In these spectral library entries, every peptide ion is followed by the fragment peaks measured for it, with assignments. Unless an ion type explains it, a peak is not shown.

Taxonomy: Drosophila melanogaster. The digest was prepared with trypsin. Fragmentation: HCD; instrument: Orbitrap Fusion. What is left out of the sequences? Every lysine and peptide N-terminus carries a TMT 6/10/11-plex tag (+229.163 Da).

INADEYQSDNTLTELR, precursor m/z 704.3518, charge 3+
136.075/59%(imm(Y))  158.092/3%(y1-NH3+)  175.119/13%(y1+)  198.087/2%(QS-H2O internal)  216.097/3%(QS internal)  230.170/15%(tag ion)  231.097/2%(TE internal)  245.076/3%(DE internal)  271.176/4%(y2-NH3+)  288.202/21%(y2+)
292.128/5%(YQ internal)  313.113/3%(QSD-H2O internal)  315.258/5%(a1+)  331.124/2%(QSD internal)  343.253/10%(b1+)  417.245/6%(y3+)  418.156/2%(SDNT internal)  457.296/16%(b2+)  500.338/5%(a3+)  501.266/2%(y4-NH3+)
518.292/19%(y4+)  528.333/15%(b3+)  626.333/2%(b4-NH3+)  631.376/15%(y5+)  643.360/70%(b4+)  714.413/2%(y6-H2O+)  732.424/11%(y6+)  744.408/22%(a5+)  772.402/100%(b5+)  828.456/3%(y7-H2O+)
829.439/6%(y7-NH3+)  846.467/20%(y7+)  907.471/10%(a6+)  935.466/20%(b6+)  944.466/3%(y8-NH3+)  961.493/12%(y8+)  1030.515/5%(y9-H2O+)  1031.500/6%(y9-NH3+)  1035.529/2%(a7+)  1048.525/34%(y9+)
1063.524/5%(b7+)  1158.573/3%(y10-H2O+)  1159.558/7%(y10-NH3+)  1176.583/6%(y10+)
Estimated confidence: 99%

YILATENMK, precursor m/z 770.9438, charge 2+
230.170/100%(tag ion)  365.237/17%(a1+)  376.274/38%(y1+)  393.232/44%(b1+)  478.321/9%(a2+)  506.316/33%(b2+)  619.400/23%(b3+)  621.358/14%(y3+)  690.437/16%(b4+)  750.399/8%(y4+)
791.485/6%(b5+)  851.446/16%(y5+)  920.527/6%(b6+)  922.484/22%(y6+)  1034.570/9%(b7+)  1035.568/20%(y7+)  1148.651/12%(y8+)
Estimated confidence: 99%

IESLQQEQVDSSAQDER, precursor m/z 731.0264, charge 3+
175.119/26%(y1+)  230.113/5%(QE-CO internal)  230.170/31%(tag ion)  240.097/31%(QE-H2O internal)  257.124/7%(QQ internal)  258.108/17%(QE internal)  304.161/70%(y2+)  315.258/8%(a1+)  343.253/15%(b1+)  368.155/10%(QQE-H2O internal)
386.166/6%(QQE internal)  419.187/9%(y3+)  472.296/32%(b2+)  531.333/10%(a3+)  541.317/26%(b3-H2O+)  547.246/8%(y4+)  559.327/100%(b3+)  618.283/15%(y5+)  644.417/24%(a4+)  654.401/16%(b4-H2O+)
672.411/93%(b4+)  705.315/17%(y6+)  772.475/13%(a5+)  792.346/63%(y7+)  800.470/77%(b5+)  889.363/7%(y8-H2O+)  907.373/71%(y8+)  928.528/22%(b6+)  1006.441/33%(y9+)  1057.570/16%(b7+)
1117.474/9%(y10-NH3+)  1134.500/14%(y10+)  1263.542/6%(y11+)  1264.545/6%(y11+ M+1)
Estimated confidence: 99%

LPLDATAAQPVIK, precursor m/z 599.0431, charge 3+
143.081/3%(AA internal)  145.097/2%(AT-CO internal)  155.081/7%(AT-H2O internal)  169.133/15%(PV-CO internal)  173.092/3%(AT internal)  197.128/10%(PV internal)  200.103/4%(AQ internal)  230.170/21%(tag ion)  315.258/6%(a1+)  326.170/5%(PLD internal)
343.243/6%(y4++)  343.253/25%(b1+)  376.275/46%(y1+)  397.207/1%(PLDA internal)  440.306/2%(b2+)  489.358/57%(y2+)  525.394/2%(a3+)  553.390/24%(b3+)  569.291/1%(PLDATA internal)  588.427/20%(y3+)
668.416/56%(b4+)  685.479/100%(y4+)  739.453/31%(b5+)  796.512/10%(y5-NH3+)  812.506/3%(a6+)  813.542/2%(y5+)  822.490/27%(b6-H2O+)  840.501/18%(b6+)  867.552/2%(y6-NH3+)  883.543/3%(a7+)
884.576/1%(y6+)  893.527/4%(b7-H2O+)  911.538/16%(b7+)  954.577/2%(a8+)  982.575/14%(b8+)  1110.633/6%(b9+)
Estimated confidence: 99%

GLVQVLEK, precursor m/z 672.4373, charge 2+
228.134/6%(VQ internal)  230.170/100%(tag ion)  259.196/8%(a1+)  287.191/44%(b1+)  327.202/3%(VQV internal)  341.217/4%(LVQ internal)  372.280/44%(a2+)  376.275/61%(y1+)  400.275/84%(b2+)  471.348/19%(a3+)
487.307/4%(y2-H2O+)  499.343/66%(b3+)  505.317/41%(y2+)  599.407/13%(a4+)  618.401/63%(y3+)  627.401/99%(b4+)  663.430/7%(parent-H2O++)  663.923/12%(parent-NH3++)  698.475/16%(a5+)  717.469/41%(y4+)
726.470/63%(b5+)  811.559/4%(a6+)  827.518/7%(y5-H2O+)  828.500/13%(y5-NH3+)  839.554/37%(b6+)  845.528/42%(y5+)  940.601/4%(a7+)  944.596/30%(y6+)  968.596/31%(b7+)  1057.680/8%(y7+)
Estimated confidence: 99%

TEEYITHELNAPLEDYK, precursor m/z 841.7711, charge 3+
136.076/11%(imm(Y))  183.149/13%(PL-CO internal)  211.118/8%(TH-CO internal)  211.144/7%(PL internal)  230.170/58%(tag ion)  239.113/19%(TH internal)  249.098/6%(HE-H2O internal)  267.108/14%(HE internal)  331.217/6%(b1+)  368.155/12%(THE internal)
376.275/39%(y1+)  455.212/9%(PLED internal)  460.259/12%(b2+)  494.234/5%(HELN internal)  539.338/87%(y2+)  543.275/18%(b7-H2O++)  552.281/33%(b7++)  561.307/8%(a3+)  589.302/49%(b3+)  616.802/69%(b8++)
654.365/35%(y3+)  673.344/12%(b9++)  673.845/14%(b9++ M+1)  721.859/4%(b10-NH3++)  724.370/17%(a4+)  730.365/14%(b10++)  730.867/18%(b10++ M+1)  752.365/86%(b4+)  765.396/12%(y4-H2O+)  765.884/10%(b11++)
766.384/13%(y4-NH3+)  783.407/34%(y4+)  837.455/10%(a5+)  865.449/72%(b5+)  896.491/19%(y5+)  938.502/6%(a6+)  948.486/52%(b6-H2O+)  966.496/100%(b6+)  993.543/89%(y6+)  1064.580/18%(y7+)
1103.554/5%(b7+)  1178.622/14%(y8+)  1232.597/5%(b8+)  1291.707/8%(y9+)
Estimated confidence: 99%